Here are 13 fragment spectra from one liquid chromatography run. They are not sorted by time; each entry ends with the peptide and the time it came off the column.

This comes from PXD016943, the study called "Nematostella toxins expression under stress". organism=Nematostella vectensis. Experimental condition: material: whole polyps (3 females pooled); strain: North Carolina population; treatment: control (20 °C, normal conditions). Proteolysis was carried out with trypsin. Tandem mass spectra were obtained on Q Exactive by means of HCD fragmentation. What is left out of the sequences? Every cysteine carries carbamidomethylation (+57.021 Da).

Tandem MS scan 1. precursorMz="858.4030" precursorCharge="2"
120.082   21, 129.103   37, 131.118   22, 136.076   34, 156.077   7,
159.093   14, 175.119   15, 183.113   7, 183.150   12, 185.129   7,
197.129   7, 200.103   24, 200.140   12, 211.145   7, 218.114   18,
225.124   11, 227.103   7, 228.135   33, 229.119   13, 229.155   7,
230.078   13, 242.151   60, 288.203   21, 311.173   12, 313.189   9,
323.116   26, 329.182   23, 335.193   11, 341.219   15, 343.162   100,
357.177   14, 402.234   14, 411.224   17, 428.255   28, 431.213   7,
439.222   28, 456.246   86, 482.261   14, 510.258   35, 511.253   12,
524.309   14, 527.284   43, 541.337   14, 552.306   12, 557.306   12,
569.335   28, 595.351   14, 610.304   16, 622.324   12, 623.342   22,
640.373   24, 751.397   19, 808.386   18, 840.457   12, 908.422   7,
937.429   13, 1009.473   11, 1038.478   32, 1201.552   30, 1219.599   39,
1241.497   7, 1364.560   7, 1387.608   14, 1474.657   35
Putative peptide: IQSWYTEGETWSTK
Est. probability: 99%
Ions assigned: y3 (335.193), y5 (622.324), y7 (808.386), y8 (937.429), y9 (1038.478), y10 (1201.552), y11 (1387.608), y12 (1474.657), b2 (242.151), b3 (329.182), b7 (908.422), y1-H2O (129.103), b2-NH3 (225.124), b3-H2O (311.173), Imm-Y (136.076), Imm-W (159.093)
Elution time: 93.0 minutes

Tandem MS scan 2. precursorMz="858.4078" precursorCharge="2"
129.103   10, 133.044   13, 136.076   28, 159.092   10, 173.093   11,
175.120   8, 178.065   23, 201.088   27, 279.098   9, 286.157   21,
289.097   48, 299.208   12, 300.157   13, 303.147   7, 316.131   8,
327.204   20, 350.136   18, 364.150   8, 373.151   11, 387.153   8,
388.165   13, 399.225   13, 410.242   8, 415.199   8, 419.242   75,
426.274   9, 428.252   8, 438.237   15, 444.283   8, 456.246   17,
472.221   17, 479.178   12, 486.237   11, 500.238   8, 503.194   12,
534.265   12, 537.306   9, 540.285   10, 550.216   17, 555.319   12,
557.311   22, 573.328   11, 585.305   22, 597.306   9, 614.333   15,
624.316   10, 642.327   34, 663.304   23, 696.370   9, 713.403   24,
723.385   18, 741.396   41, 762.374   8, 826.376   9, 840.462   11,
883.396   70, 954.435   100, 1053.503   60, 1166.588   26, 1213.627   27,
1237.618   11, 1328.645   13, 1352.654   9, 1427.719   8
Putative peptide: AEYDALVAGYEDPFR
Est. probability: 99%
Ions assigned: y1 (175.120), y3 (419.242), y4 (534.265), y6 (826.376), y7 (883.396), y8 (954.435), y10 (1166.588), y11 (1237.618), y12 (1352.654), b2 (201.088), b3 (364.150), b4 (479.178), b5 (550.216), b6 (663.304), b7 (762.374), a2 (173.093), internal YD (279.098), internal DAL (300.157), internal YDA (350.136), internal DALV (399.225), Imm-Y (136.076)
Elution time: 116.1 minutes

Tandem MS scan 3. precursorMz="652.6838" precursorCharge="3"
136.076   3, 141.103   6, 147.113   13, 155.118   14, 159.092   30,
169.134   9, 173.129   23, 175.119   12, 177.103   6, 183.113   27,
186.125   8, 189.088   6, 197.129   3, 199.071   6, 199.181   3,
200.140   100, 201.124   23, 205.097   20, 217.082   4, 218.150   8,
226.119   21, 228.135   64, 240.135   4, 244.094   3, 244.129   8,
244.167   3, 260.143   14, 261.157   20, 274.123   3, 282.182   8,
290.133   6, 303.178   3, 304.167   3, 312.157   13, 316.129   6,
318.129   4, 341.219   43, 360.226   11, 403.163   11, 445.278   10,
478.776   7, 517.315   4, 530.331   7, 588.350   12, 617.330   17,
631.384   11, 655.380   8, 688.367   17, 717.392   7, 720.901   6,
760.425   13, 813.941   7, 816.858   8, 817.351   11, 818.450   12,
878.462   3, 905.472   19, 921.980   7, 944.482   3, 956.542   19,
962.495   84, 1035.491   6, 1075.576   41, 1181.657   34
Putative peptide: LSEWMKPQPVETGIVNK
Est. probability: 99%
Ions assigned: y1 (147.113), y2 (261.157), y3 (360.226), y5 (530.331), y6 (631.384), y7 (760.425), y9 (956.542), y9²⁺ (478.776), y11 (1181.657), y12²⁺ (655.380), y13²⁺ (720.901), y14²⁺ (813.941), y15²⁺ (878.462), y16²⁺ (921.980), b2 (201.124), b16²⁺ (905.472), y2-NH3 (244.129), b2-H2O (183.113), b3-H2O (312.157), a2 (173.129), internal SEW (403.163), Imm-W (159.092)
Looks chimeric with: NLLGSTEATLQR, 2+, precursor 651.86. Ions: y1 (175.119), b2 (228.135), y2 (303.178), b3 (341.219), y4 (517.315), y5 (588.350), y6 (717.392), y9 (962.495), y10 (1075.576)
Elution time: 81.2 minutes

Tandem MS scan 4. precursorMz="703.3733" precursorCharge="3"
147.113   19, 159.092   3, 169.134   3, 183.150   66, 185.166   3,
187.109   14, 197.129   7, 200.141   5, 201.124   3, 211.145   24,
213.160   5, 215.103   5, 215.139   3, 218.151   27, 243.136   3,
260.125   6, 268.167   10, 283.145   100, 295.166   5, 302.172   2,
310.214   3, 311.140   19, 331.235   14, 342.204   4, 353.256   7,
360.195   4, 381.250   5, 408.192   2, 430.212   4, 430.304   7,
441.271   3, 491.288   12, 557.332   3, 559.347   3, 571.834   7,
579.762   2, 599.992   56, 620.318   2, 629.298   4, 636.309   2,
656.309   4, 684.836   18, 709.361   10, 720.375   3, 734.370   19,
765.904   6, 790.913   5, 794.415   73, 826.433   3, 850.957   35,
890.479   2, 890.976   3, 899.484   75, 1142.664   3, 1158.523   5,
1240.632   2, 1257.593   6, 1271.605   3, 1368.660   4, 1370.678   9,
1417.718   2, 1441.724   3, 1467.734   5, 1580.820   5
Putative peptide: FYPLGLCDAIRNEEVLAK
Est. probability: 99%
Ions assigned: y1 (147.113), y2 (218.151), y3 (331.235), y4 (430.304), y5 (559.347), y10 (1142.664), y10²⁺ (571.834), y12 (1417.718), y12²⁺ (709.361), y13²⁺ (765.904), y14²⁺ (794.415), y15²⁺ (850.957), y16²⁺ (899.484), y16³⁺ (599.992), b2 (311.140), b3 (408.192), y2-H2O (200.141), y2-NH3 (201.124), y16-H2O²⁺ (890.479), y16-NH3²⁺ (890.976), a2 (283.145), internal PL-CO (183.150), internal VL-CO (185.166), internal PL (211.145), internal VL (213.160), internal PLG (268.167), internal EVL (342.204), internal PLGL (381.250), internal PLGLCD (656.309)
Elution time: 111.6 minutes

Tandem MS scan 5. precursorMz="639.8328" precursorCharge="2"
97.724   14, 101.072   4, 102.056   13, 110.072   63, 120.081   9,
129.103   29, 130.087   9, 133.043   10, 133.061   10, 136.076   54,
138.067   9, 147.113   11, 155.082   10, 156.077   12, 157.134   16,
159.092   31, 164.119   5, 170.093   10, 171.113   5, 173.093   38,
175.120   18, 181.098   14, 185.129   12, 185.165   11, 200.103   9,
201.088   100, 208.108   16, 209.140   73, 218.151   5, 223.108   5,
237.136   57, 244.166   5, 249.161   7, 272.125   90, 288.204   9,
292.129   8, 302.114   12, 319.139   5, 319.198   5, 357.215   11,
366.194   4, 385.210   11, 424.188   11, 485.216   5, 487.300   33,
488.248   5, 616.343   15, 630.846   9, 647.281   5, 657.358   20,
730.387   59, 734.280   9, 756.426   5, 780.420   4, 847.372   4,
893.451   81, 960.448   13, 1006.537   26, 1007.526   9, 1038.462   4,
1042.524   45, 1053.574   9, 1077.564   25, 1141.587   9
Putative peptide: HVFDGLYQTAK
Est. probability: 90%
Ions assigned: y1 (147.113), y2 (218.151), y3 (319.198), y7 (780.420), y9 (1042.524), y10 (1141.587), b2 (237.136), b8 (960.448), y1-H2O (129.103), y1-NH3 (130.087), b3-H2O (366.194), a2 (209.140), Imm-Q (101.072), Imm-H (110.072), Imm-F (120.081), Imm-Y (136.076)
Looks chimeric with: AEALYNEAQIR, 2+, precursor 639.33. Ions: y1 (175.120), b2 (201.088), b3 (272.125), y2 (288.204), b4 (385.210), y4 (487.300), y5 (616.343), y6 (730.387), y7 (893.451), y8 (1006.537), y9 (1077.564)
Elution time: 62.9 minutes

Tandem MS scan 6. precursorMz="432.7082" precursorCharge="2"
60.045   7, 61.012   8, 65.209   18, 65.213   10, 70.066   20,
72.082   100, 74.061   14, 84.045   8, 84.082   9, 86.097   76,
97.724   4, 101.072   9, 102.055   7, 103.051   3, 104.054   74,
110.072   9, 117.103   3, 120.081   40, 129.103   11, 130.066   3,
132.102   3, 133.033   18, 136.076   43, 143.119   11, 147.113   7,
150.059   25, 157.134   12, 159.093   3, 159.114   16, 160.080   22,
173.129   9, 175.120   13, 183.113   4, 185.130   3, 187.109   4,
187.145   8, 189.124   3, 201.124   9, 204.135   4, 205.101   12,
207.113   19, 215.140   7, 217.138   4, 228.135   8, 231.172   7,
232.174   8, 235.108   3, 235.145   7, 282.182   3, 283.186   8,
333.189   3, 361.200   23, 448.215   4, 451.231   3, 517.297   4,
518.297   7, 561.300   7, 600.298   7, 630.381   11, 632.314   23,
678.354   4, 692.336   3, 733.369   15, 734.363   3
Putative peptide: MTGVDWR
Est. probability: 90%
Ions assigned: y1 (175.120), y2 (361.200), y5 (632.314), y6 (733.369), a2 (205.101), Imm-V (72.082), Imm-T (74.061), Imm-M (104.054), Imm-W (159.093)
Elution time: 56.0 minutes

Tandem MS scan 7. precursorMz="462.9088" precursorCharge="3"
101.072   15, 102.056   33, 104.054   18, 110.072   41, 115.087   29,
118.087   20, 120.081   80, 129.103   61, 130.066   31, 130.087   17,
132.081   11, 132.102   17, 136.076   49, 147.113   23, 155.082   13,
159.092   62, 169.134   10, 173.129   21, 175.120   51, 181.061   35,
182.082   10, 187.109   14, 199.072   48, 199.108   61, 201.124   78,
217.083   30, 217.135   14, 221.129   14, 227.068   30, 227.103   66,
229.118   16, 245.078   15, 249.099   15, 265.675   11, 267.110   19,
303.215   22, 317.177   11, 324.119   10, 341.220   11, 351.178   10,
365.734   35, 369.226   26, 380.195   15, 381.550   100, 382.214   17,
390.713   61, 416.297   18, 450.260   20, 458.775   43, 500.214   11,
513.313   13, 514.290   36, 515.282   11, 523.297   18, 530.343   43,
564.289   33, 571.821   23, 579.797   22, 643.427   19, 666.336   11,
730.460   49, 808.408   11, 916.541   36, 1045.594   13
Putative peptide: EDPEWSLNIKR
Est. probability: 99%
Ions assigned: y1 (175.120), y2 (303.215), y3 (416.297), y4 (530.343), y4²⁺ (265.675), y5 (643.427), y6 (730.460), y6²⁺ (365.734), y7 (916.541), y7²⁺ (458.775), y8²⁺ (523.297), y9²⁺ (571.821), y9³⁺ (381.550), b2 (245.078), y4-NH3 (513.313), y7-NH3²⁺ (450.260), y8-H2O²⁺ (514.290), b2-H2O (227.068), b3-H2O (324.119), a1 (102.056), a2 (217.083), internal LNI (341.220), internal PEWS (500.214), Imm-W (159.092)
Elution time: 74.6 minutes

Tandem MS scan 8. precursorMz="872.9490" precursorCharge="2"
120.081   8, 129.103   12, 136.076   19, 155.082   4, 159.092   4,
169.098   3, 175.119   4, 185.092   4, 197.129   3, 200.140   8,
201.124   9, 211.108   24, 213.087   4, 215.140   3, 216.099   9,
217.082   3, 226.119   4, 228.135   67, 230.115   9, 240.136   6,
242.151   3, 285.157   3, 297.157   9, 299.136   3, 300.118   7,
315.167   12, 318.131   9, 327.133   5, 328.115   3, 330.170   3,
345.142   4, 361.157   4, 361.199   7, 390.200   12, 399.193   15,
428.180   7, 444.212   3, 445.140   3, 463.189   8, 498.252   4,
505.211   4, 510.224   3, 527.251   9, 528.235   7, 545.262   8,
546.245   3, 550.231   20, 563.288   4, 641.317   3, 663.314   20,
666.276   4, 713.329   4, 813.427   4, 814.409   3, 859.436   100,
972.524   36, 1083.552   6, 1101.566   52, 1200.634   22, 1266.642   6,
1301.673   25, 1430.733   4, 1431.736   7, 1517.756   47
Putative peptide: VQSETVELPVLCGGEK
Est. probability: 99%
Ions assigned: y4 (390.200), y5 (550.231), y6 (663.314), y8 (859.436), y9 (972.524), y10 (1101.566), y11 (1200.634), y12 (1301.673), y13 (1430.733), y14 (1517.756), b2 (228.135), b3 (315.167), b4 (444.212), b5 (545.262), y1-H2O (129.103), y10-H2O (1083.552), y15-H2O²⁺ (814.409), b2-NH3 (211.108), b3-H2O (297.157), b5-H2O (527.251), b5-NH3 (528.235), a2 (200.140), internal PV (197.129), internal TV (201.124), internal QS (216.099), internal SE (217.082), internal SET-H2O (300.118), internal SET (318.131), internal QSE-H2O (327.133), internal ETV (330.170), internal QSE (345.142), y13 isotope (1431.736)
Elution time: 93.9 minutes

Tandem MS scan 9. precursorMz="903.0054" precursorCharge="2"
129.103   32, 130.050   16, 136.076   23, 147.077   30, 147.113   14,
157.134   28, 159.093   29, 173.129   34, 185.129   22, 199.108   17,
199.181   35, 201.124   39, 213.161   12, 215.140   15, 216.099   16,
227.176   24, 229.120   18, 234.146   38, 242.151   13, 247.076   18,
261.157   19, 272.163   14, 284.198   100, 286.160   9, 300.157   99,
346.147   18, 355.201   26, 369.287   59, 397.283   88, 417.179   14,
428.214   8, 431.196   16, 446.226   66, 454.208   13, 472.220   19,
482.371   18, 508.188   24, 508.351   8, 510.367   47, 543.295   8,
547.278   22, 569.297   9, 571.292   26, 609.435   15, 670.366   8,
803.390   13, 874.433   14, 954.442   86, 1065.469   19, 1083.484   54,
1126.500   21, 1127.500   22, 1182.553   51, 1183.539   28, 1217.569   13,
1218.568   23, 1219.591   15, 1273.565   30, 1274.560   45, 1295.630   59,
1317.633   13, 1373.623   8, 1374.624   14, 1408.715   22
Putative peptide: ILGLILVEPCGATSSFK
Est. probability: 99%
Ions assigned: y1 (147.113), y5 (569.297), y9 (954.442), y10 (1083.484), y11 (1182.553), y12 (1295.630), y13 (1408.715), b2 (227.176), b3 (284.198), b4 (397.283), b5 (510.367), y1-H2O (129.103), y10-H2O (1065.469), a2 (199.181), a4 (369.287), a5 (482.371)
Looks chimeric with: ALDMVFGMDQFTPDSK, 2+, precursor 901.42. Ions: b2 (185.129), y2 (234.146), b3 (300.157), b4 (431.196), y4 (446.226), y5 (547.278)
Elution time: 122.8 minutes

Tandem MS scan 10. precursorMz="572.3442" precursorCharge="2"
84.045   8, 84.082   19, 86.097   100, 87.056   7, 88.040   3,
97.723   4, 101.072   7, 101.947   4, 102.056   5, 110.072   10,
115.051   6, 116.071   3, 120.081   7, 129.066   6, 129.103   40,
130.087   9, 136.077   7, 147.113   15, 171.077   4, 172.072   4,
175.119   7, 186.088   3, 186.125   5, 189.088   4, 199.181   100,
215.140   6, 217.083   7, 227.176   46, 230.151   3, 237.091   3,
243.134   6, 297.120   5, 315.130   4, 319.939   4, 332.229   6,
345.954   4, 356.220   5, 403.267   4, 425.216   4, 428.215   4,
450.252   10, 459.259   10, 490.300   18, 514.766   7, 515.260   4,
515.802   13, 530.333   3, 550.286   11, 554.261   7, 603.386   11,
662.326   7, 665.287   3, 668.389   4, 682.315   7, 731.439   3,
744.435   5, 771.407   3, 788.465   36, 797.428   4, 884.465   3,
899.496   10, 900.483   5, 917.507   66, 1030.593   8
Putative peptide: LLEGQISAGKK
Est. probability: 99%
Ions assigned: y1 (147.113), y3 (332.229), y4 (403.267), y5 (490.300), y6 (603.386), y7 (731.439), y8 (788.465), y9 (917.507), y9²⁺ (459.259), y10 (1030.593), y10²⁺ (515.802), b2 (227.176), b3 (356.220), y1-H2O (129.103), y1-NH3 (130.087), y9-H2O (899.496), y9-NH3 (900.483), y9-H2O²⁺ (450.252), a2 (199.181), internal AG (129.066), internal GQ (186.088), internal GK (186.125), internal LE-CO (215.140), internal LE (243.134), internal EGQ-H2O (297.120), internal EGQ (315.130), internal LEGQ (428.215), Imm-E-H2O (84.045), Imm-K-NH3 (84.082), Imm-L/I (86.097), Imm-Q (101.072), Imm-E (102.056)
Elution time: 39.1 minutes

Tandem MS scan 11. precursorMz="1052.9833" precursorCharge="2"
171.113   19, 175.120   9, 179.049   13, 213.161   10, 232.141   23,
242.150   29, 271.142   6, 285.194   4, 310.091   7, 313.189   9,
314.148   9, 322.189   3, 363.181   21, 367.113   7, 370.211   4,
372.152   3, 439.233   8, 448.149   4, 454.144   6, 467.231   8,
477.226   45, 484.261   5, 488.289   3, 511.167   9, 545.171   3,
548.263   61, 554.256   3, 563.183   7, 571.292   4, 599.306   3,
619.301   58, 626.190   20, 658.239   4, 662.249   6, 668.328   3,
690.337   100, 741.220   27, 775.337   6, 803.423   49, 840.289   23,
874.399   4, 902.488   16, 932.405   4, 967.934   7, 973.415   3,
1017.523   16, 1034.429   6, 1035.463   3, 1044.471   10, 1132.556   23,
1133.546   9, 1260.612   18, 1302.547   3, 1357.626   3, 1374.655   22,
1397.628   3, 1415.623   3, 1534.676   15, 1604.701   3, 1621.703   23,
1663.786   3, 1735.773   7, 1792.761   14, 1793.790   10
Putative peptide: AVAAGNSCNQDDVIAAANMGR
Est. probability: 99%
Ions assigned: y1 (175.120), y2 (232.141), y3 (363.181), y4 (477.226), y5 (548.263), y6 (619.301), y7 (690.337), y8 (803.423), y9 (902.488), y10 (1017.523), y11 (1132.556), y12 (1260.612), y13 (1374.655), y14 (1534.676), y15 (1621.703), y16 (1735.773), y17 (1792.761), y18²⁺ (932.405), y19²⁺ (967.934), b2 (171.113), b3 (242.150), b4 (313.189), b5 (370.211), b6 (484.261), b7 (571.292), b10 (973.415), b13 (1302.547), b14 (1415.623), y13-NH3 (1357.626), y15-NH3 (1604.701), b6-NH3 (467.231), b7-NH3 (554.256), b14-H2O (1397.628), a4 (285.194), p-NH3²⁺ (1044.471), internal VI (213.161), internal AAGN (314.148)
Elution time: 76.9 minutes

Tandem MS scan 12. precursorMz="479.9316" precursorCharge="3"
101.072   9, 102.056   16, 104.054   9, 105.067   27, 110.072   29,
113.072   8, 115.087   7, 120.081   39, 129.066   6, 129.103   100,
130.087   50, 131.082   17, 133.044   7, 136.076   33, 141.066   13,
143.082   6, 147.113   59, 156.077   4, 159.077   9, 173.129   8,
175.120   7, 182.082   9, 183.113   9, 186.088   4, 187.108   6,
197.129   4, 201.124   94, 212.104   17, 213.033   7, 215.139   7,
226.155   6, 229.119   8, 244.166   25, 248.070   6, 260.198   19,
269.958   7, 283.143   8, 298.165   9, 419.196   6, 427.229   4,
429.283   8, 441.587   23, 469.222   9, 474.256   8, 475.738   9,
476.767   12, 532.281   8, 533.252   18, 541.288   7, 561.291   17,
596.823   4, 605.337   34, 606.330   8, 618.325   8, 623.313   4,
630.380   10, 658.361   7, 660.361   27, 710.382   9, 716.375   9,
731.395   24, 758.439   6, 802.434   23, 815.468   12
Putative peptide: DLKEHGQEQLLK
Est. probability: 99%
Ions assigned: y1 (147.113), y2 (260.198), y5 (630.380), y6 (758.439), y7 (815.468), y8²⁺ (476.767), y9²⁺ (541.288), y10²⁺ (605.337), y11³⁺ (441.587), b2 (229.119), b5 (623.313), b8²⁺ (469.222), b9²⁺ (533.252), y1-H2O (129.103), y1-NH3 (130.087), y9-H2O²⁺ (532.281), y10-NH3²⁺ (596.823), a2 (201.124), p-NH3³⁺ (474.256), Imm-Q (101.072), Imm-E (102.056), Imm-H (110.072)
Elution time: 40.7 minutes

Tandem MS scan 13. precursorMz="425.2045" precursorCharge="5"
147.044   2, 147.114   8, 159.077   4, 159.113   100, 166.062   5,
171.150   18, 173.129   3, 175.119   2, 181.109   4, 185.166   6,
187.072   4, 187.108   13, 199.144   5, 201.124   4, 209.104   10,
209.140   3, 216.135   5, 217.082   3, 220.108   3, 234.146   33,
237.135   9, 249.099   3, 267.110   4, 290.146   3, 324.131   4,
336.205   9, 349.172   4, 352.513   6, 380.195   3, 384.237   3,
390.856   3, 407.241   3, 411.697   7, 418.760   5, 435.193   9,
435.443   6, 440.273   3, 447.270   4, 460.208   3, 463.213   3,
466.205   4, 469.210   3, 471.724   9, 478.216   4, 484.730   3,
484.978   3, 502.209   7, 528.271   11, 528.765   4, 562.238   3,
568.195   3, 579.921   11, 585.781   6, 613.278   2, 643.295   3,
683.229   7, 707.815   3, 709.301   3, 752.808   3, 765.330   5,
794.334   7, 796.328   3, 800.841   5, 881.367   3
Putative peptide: SVVVHADEDDLGRGGHEDSK
Est. probability: 99%
Ions assigned: y1 (147.114), y2 (234.146), y3 (349.172), y4 (478.216), y9²⁺ (471.724), y10²⁺ (528.271), y10³⁺ (352.513), y11²⁺ (585.781), y11³⁺ (390.856), y12²⁺ (643.295), y13²⁺ (707.815), y14²⁺ (765.330), y15²⁺ (800.841), y16³⁺ (579.921), b2 (187.108), y2-H2O (216.135), y4-H2O (460.208), y9-NH3²⁺ (463.213), a2 (159.113), internal AD-CO (159.077), internal VV-CO (171.150), internal HA-CO (181.109), internal AD (187.072), internal VV (199.144), internal HA (209.104), internal VH-CO (209.140), internal VH (237.135), internal HE-H2O (249.099), internal HE (267.110), internal HAD (324.131), internal VVH (336.205), internal LGRG (384.237), internal VVHA (407.241)
Elution time: 38.4 minutes